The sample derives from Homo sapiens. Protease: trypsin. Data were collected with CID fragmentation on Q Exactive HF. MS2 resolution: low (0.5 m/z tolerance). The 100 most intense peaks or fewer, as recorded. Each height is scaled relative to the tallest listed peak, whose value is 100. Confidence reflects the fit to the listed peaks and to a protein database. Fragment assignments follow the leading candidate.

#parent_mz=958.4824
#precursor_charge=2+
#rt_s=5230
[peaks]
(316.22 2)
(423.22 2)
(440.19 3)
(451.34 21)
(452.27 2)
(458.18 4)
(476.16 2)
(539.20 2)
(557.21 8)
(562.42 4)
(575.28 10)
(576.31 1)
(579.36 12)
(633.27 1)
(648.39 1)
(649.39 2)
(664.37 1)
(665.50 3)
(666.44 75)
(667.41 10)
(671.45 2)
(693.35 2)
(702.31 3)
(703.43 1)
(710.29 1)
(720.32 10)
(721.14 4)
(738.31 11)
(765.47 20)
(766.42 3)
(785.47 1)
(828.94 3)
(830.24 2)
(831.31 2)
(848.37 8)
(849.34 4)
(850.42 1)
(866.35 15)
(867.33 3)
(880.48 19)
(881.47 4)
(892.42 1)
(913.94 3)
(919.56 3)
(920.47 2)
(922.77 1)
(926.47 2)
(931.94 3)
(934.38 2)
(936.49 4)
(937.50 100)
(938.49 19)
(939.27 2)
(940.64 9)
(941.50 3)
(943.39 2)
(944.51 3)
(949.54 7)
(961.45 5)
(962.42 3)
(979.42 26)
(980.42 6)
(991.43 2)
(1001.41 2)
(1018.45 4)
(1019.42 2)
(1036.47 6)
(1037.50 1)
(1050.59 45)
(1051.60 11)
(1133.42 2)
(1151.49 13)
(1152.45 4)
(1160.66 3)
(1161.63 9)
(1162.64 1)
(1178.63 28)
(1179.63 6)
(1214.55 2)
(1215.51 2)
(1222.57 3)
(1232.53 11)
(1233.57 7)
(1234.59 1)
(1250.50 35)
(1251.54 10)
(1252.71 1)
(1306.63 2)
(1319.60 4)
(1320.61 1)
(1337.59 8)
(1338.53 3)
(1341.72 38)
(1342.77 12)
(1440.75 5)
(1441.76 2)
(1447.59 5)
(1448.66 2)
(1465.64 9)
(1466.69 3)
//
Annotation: 451.34 = y1 | 579.36 = y2 | 666.44 = y3 | 765.47 = y4 | 880.48 = y5 | 937.50 = y6 | 1050.59 = y7 | 1178.63 = y8 | 1341.72 = y9 | 671.45 = y9++ | 1440.75 = y10 | 828.94 = y12++ | 476.16 = b5 | 575.28 = b6 | 738.31 = b7 | 866.35 = b8 | 979.42 = b9 | 1036.47 = b10 | 1151.49 = b11 | 1250.50 = b12 | 1337.59 = b13 | 1465.64 = b14 | 562.42 = y2-NH3 | 919.56 = y6-H2O | 1160.66 = y8-H2O | 1161.63 = y8-NH3 | 458.18 = b5-H2O | 557.21 = b6-H2O | 720.32 = b7-H2O | 848.37 = b8-H2O | 961.45 = b9-H2O | 1018.45 = b10-H2O | 1133.42 = b11-H2O | 1232.53 = b12-H2O | 1319.60 = b13-H2O | 1447.59 = b14-H2O | 1222.57 = a12 | 949.54 = precursor-H2O++ | 452.27 = y1 M+1 | 576.31 = b6 M+1 | 667.41 = y3 M+1 | 721.14 = b7-H2O M+1 | 766.42 = y4 M+1 | 867.33 = b8 M+1 | 881.47 = y5 M+1 | 938.49 = y6 M+1 | 980.42 = b9 M+1 | 1037.50 = b10 M+1 | 1051.60 = y7 M+1 | 1152.45 = b11 M+1 | 1162.64 = y8-NH3 M+1 | 1179.63 = y8 M+1 | 1251.54 = b12 M+1 | 1338.53 = b13 M+1 | 1342.77 = y9 M+1 | 1441.76 = y10 M+1 | 1466.69 = b14 M+1
Shortlist:
* SGDSEVYQLGDVSQK(tmtpro) | confident, 99%
Elemental formula: C75[13C]7H131N19[15N]2O31
Mass error: +0.4 ppm
Matched intensity: 88%
Backbone bonds with an ion: 11 of 14
Measured neutral mass: 1914.950 Da
Residues the ladder does not order: S1-D3, S4-E5